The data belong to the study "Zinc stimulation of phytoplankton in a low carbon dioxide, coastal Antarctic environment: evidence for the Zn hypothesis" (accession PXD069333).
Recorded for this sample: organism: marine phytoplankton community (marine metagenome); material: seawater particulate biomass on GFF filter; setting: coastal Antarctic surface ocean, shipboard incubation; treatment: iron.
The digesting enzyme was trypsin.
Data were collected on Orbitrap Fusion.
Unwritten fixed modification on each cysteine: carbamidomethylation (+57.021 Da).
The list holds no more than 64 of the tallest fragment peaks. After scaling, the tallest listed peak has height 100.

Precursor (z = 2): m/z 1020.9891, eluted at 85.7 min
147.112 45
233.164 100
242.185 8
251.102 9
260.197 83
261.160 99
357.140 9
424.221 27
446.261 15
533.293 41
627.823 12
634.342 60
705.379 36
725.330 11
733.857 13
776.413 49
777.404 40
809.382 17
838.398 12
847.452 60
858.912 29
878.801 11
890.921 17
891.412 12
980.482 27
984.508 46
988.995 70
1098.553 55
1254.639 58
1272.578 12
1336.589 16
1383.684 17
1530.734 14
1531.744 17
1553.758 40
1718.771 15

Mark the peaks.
{"a2": 233.164, "b2": 261.160, "y2": 260.197, "parent-CH4SO++": 988.995, "y6": 634.342, "y9": 847.452, "y13": 1254.639, "y11": 1098.553, "y8": 776.413, "y10": 984.508, "y1": 147.112, "y5": 533.293, "y16-CH4SO": 1553.758, "y7": 705.379, "y17-CH4SO++": 858.912, "b3": 424.221, "y16++": 809.382, "y17++": 890.921, "y15 isotope": 1531.744, "y14": 1383.684, "b12": 1336.589, "y4": 446.261, "y15": 1530.734, "y13++": 627.823, "internal-YS": 251.102, "y2-H2O": 242.185}

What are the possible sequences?
FLYSM(ox)EGVNHAAATSGEIK
ID confidence: very high, 99%
Could also be: nothing close